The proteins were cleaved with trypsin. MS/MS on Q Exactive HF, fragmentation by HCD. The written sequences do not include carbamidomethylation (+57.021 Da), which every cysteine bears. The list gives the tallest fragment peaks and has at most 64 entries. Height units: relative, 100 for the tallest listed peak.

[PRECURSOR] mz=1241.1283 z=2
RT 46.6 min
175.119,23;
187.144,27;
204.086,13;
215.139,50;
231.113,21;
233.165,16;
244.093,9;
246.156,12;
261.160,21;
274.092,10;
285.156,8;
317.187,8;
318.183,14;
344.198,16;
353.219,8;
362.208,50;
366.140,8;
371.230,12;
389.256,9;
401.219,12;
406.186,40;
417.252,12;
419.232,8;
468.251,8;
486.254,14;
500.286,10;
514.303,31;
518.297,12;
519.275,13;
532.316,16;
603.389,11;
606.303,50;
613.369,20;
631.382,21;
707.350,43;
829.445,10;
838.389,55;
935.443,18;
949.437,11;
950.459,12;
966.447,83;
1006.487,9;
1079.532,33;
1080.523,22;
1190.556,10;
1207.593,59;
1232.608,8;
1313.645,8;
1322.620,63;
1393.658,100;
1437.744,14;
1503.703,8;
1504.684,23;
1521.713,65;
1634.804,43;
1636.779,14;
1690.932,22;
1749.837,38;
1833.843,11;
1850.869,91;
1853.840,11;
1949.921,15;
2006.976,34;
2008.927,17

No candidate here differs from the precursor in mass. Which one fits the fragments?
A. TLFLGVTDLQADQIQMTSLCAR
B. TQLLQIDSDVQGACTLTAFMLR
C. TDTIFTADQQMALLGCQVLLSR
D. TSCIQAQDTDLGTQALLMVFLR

The answer is TLFLGVTDLQADQIQMTSLCAR, option A.

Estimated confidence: firm
Ion assignments:
mz,ion
175.119,y1
187.144,a2
215.139,b2
233.165,LF-28 internal
244.093,DQ internal
246.156,y2
261.160,LF internal
318.183,FLG internal
344.198,b3-18
362.208,b3
371.230,LGVT internal
406.186,y3
417.252,FLGV internal
514.303,b5-18
519.275,y4
532.316,b5
603.389,a6
606.303,y5
613.369,b6-18
631.382,b6
707.350,y6
829.445,b8-18
838.389,y7
966.447,y8
1079.532,y9
1190.556,y10-17
1207.593,y10
1232.608,parent-17^2+
1322.620,y11
1393.658,y12
1503.703,y13-18
1504.684,y13-17
1521.713,y13
1634.804,y14
1749.837,y15
1833.843,y16-17
1850.869,y16
2006.976,y18